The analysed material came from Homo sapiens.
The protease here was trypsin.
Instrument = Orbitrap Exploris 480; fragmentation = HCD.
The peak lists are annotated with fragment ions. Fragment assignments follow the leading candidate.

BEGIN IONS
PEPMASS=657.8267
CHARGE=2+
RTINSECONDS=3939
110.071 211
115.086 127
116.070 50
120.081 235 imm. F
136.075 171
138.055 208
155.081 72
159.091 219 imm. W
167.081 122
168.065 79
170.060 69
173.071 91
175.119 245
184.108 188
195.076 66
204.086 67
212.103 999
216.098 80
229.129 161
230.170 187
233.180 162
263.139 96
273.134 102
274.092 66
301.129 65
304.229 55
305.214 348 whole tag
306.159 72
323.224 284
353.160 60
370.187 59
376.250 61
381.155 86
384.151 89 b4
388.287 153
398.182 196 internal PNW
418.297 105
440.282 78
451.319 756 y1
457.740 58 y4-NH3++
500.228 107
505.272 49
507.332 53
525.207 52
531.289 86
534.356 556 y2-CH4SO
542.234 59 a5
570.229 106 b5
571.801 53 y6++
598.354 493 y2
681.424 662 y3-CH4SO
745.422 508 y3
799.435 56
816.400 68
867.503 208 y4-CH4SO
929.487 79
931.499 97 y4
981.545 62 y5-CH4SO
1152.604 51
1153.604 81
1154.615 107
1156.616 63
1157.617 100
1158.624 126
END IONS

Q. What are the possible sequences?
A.
1) GDPNWFM[Oxidation]K[TMTpro]: 0.99